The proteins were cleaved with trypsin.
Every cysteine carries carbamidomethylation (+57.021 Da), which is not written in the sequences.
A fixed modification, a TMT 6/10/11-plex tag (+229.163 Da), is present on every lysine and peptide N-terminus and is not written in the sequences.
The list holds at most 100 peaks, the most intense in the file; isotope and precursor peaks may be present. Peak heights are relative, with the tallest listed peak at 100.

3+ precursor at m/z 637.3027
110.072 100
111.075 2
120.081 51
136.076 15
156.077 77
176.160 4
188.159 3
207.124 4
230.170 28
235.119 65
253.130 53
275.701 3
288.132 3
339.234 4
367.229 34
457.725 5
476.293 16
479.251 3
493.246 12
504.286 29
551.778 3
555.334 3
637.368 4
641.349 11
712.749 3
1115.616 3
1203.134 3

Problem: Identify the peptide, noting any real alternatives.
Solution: HHHTDGAYFGTGFPH (near certain)

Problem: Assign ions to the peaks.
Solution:
immonium H 110.072
immonium H iso1 111.075
immonium F 120.081
immonium Y 136.076
y1 156.077
intact tag 230.170
y2-H2O 235.119
y2 253.130
a1 339.234
b1 367.229
b6(2+) 457.725
a2 476.293
b7(2+) 493.246
b2 504.286
b3 641.349

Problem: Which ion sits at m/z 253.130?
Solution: The signal at m/z 253.130 is annotated y2: the last 2 residues (PH), charge 1+.